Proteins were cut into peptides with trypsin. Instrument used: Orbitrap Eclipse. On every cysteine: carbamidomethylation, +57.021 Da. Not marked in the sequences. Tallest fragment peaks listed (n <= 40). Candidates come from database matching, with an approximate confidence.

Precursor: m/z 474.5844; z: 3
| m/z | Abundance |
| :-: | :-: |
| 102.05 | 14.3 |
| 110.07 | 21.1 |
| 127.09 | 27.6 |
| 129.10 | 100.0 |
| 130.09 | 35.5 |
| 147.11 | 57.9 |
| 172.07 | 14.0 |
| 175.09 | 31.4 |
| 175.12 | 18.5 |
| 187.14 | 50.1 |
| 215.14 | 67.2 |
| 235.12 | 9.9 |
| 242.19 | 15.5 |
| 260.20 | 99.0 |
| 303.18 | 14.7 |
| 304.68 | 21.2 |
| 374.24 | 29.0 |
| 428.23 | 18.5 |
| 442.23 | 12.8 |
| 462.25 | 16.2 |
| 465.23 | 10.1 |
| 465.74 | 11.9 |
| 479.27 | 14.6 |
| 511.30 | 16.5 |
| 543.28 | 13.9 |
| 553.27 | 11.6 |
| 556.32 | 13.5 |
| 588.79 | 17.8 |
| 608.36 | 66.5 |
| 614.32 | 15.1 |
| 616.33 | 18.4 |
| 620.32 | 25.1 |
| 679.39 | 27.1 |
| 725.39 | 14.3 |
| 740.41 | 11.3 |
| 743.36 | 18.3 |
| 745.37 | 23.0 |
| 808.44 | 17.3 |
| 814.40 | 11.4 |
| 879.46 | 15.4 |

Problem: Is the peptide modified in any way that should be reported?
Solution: No reportable modification.

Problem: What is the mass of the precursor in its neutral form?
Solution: The m/z less the proton mass (1.00728), all multiplied by 3, is 1420.731 Da.

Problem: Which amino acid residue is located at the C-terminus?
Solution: Lysine (K).

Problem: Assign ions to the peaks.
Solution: 102.05 [imm. E]; 110.07 [imm. H]; 129.10 [y1-H2O]; 130.09 [y1-NH3]; 147.11 [y1]; 304.68 [y6 2+]; 374.24 [y4]; 462.25 [PHGAV internal]; 511.30 [y5]; 543.28 [b5]; 553.27 [b11 2+]; 588.79 [b12 2+]; 608.36 [y6]; 614.32 [b6]; 679.39 [y7]; 743.36 [b7]; 808.44 [y8]; 814.40 [b8]; 879.46 [y9]

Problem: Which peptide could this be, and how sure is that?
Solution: KVEDAAEAPHGAVK
Confidence in the match: 0.99

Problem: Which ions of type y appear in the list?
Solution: y1, y4, y5, y6, y7, y8 and y9.